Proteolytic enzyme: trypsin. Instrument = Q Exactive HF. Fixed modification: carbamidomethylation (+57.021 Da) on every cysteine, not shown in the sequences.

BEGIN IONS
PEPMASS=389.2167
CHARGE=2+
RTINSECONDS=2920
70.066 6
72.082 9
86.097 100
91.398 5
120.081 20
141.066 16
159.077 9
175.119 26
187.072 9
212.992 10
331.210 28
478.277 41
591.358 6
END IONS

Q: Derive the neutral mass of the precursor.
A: 776.419 Da = 2 × (m/z − 1.00728).

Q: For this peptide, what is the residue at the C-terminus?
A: Arginine [R].

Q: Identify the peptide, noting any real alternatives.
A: ADLFGVR
Est. probability: 95%

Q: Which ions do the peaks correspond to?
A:
immonium V	72.08
immonium L/I	86.10
immonium F	120.08
a2	159.08
y1	175.12
b2	187.07
y3	331.21
y4	478.28
y5	591.36

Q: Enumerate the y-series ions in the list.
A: y1, y3, y4 and y5.